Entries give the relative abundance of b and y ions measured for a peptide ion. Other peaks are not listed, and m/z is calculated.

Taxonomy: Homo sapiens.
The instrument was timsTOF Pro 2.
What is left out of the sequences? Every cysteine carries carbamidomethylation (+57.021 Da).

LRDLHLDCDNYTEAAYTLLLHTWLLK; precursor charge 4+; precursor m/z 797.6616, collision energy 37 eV
385.219 49 b3
432.240 44 b7^2+
455.779 70 y7^2+
512.256 15 b8^2+
512.321 77 y8^2+
559.360 40 y4
569.769 76 b9^2+
626.791 93 b10^2+
635.362 27 b5
708.322 69 b11^2+
758.846 50 b12^2+
797.467 63 y6
823.367 100 b13^2+
858.886 41 b14^2+
863.473 34 b7
894.404 66 b15^2+
910.551 7 y7
975.936 76 b16^2+
1023.635 40 y8
1083.068 73 y18^2+
1252.574 48 b10

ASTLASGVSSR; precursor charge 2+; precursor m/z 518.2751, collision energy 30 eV
260.124 8 b3
262.151 8 y2
349.183 4 y3
373.208 12 b4
444.245 6 b5
448.251 10 y4
505.273 35 y5
531.277 9 b6
592.305 100 y6
663.342 38 y7
774.399 5 b9
776.426 57 y8
877.474 20 y9
964.506 5 y10

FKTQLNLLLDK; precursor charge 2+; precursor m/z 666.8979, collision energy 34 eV
262.140 60 y2
276.171 50 b2
375.224 100 y3
377.218 47 b3
488.308 40 y4
505.277 25 b4
601.392 40 y5
618.361 36 b5
715.435 61 y6
732.404 35 b6
828.519 47 y7
845.488 44 b7
956.578 40 y8
958.572 22 b8
1057.625 70 y9
1071.656 44 b9
1186.683 16 b10

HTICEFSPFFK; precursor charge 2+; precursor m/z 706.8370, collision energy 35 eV
294.181 69 y2
352.198 54 b3
441.250 100 y3
512.229 69 b4
538.302 54 y4
625.334 66 y5
641.271 51 b5
772.403 53 y6
788.340 16 b6
875.372 75 b7
901.445 24 y7
972.424 64 b8
1061.476 34 y8
1119.493 32 b9
1174.560 22 y9
1266.561 18 b10
1275.608 43 y10

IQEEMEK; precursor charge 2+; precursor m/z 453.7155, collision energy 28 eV
242.150 16 b2
276.155 29 y2
371.193 37 b3
407.196 39 y3
500.235 24 b4
536.238 39 y4
631.276 25 b5
665.281 100 y5
760.318 14 b6
793.340 75 y6